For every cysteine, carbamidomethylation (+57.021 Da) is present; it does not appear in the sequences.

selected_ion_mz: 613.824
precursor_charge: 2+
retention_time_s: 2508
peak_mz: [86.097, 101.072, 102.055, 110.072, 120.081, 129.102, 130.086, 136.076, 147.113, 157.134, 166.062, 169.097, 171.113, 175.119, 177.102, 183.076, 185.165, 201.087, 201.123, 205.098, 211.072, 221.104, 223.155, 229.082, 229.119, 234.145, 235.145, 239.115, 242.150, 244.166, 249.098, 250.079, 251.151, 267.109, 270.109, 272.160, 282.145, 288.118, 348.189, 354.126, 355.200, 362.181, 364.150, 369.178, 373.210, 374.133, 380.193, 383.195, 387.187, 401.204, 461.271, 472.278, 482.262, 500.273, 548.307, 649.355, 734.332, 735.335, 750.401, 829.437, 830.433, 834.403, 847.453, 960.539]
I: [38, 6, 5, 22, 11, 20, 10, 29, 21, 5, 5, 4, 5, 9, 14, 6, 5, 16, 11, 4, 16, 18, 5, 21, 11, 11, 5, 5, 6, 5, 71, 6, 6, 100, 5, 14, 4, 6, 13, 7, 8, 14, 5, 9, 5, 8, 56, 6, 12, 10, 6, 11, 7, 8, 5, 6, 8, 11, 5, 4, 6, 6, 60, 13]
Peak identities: 86.097 imm L/I, 102.055 a1+, 110.072 imm H, 129.102 y1-H2O+, 130.086 y1-NH3+, 147.113 y1+, 201.123 int SL, 223.155 int HL-CO, 234.145 y2+, 239.115 a2+, 249.098 b2-H2O+, 251.151 int HL, 267.109 b2+, 348.189 y3+, 362.181 b3-H2O+, 380.193 b3+, 387.187 int PTTS, 461.271 y4+, 500.273 int PTTSL, 548.307 y5+, 649.355 y6+, 750.401 y7+, 829.437 y8-H2O+, 830.433 y8-NH3+, 847.453 y8+, 960.539 y9+
Peptide candidates:
- EHLPTTSLNSK (prob. 99%)
Modified residues: none
Chemical formula: C52H87N15O19
Protein match: RNA-binding protein RO60 (rop-1, Q27274)
Protein's organism: Caenorhabditis elegans
Observed mass: 1225.633 Da
Order not shown by the fragments: E1-H2

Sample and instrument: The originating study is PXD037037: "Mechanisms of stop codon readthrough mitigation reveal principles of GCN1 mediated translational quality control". The study covers Caenorhabditis elegans and Homo sapiens. The peptides result from digestion with trypsin. These are HCD spectra acquired on Q Exactive HF.